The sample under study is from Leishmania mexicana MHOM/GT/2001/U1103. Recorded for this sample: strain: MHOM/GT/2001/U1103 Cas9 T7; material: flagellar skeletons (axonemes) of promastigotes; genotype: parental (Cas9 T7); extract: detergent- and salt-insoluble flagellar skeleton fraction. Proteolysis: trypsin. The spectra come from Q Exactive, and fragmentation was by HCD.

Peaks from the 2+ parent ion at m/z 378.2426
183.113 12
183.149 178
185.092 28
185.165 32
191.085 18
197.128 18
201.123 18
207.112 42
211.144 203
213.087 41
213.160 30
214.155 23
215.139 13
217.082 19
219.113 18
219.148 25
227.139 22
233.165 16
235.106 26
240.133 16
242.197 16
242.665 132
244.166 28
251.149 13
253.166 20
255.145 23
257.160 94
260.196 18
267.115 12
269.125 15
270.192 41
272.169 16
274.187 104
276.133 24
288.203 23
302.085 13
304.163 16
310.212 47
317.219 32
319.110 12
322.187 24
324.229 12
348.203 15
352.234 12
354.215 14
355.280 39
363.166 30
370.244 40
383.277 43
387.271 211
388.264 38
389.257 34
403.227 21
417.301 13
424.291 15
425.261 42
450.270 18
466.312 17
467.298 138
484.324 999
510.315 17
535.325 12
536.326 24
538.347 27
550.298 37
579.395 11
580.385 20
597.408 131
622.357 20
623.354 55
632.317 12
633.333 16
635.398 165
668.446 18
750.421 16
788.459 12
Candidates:
#1 SALPLVR (confident)
Cleavages seen: 5 of 6
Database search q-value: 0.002
Protein: Uncharacterized protein (LMXM_11_0890, E9ANN3)
Organism: Leishmania mexicana
Order not fixed by the main ion series: V6-R7
Interpreted peaks: {"484.324": "y4+", "387.271": "y3+", "211.144": "int(LP)", "183.149": "int(LP-CO)", "467.298": "y4-NH3+", "242.665": "y4++", "597.408": "y5+", "274.187": "y2+", "257.160": "y2-NH3+", "310.212": "int(PLV)", "370.244": "y3-NH3+", "185.165": "int(LV-CO)", "213.160": "int(LV)", "244.166": "a3+", "580.385": "y5-NH3+", "668.446": "y6+", "466.312": "y4-H2O+", "324.229": "int(LPL)"}